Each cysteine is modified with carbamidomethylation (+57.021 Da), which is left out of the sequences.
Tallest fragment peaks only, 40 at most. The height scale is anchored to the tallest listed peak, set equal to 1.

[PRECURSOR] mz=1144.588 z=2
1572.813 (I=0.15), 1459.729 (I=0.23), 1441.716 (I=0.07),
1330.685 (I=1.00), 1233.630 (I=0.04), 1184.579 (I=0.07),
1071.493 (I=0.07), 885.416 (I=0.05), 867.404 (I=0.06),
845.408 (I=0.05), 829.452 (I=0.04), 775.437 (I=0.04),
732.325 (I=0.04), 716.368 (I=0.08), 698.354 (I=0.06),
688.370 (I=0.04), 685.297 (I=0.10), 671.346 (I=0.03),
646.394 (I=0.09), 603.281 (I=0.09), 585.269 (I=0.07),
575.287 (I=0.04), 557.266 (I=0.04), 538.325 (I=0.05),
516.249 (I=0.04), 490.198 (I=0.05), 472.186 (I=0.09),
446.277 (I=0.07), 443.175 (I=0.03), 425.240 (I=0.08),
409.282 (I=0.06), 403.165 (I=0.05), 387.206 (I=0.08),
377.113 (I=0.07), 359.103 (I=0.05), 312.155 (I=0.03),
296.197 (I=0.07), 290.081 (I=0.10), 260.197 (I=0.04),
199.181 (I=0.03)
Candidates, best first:
#1 LLCESLLEPGCQLESLWIK	0.99
Theoretical neutral mass: 2287.1592 Da
Share of listed intensity explained: 77%
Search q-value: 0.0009
Protein: Ribonuclease inhibitor (Rnh1, Q91VI7)
Location: 298-316
Residues whose order the peaks leave open: L1-C3, G10-L13, S15-L16, I18-K19
Peak annotations: y(2) 260.197; y(3) 446.277; y(5) 646.394; y(6) 775.437; y(10) 1233.630; y(11) 1330.685; y(12) 1459.729; y(13) 1572.813; b(3) 387.206; b(4) 516.249; b(5) 603.281; b(6) 716.368; b(7) 829.452; y(12)-H2O 1441.716; b(5)-H2O 585.269; b(6)-H2O 698.354; a(2) 199.181; a(5) 575.287; a(6) 688.370; CE internal 290.081; CES-H2O internal 359.103; CES internal 377.113; LCE internal 403.165; LCES internal 490.198; PGCQLE internal 685.297

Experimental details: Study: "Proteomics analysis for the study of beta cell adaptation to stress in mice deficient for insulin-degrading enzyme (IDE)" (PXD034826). The sample derives from Mus musculus. Sample conditions: strain: NOD; material: pancreatic islets. The protein sample was treated with trypsin for digestion. Note that the instrument was timsTOF. Fragment m/z values are singly charged equivalents where a charge could be assigned, and as recorded otherwise.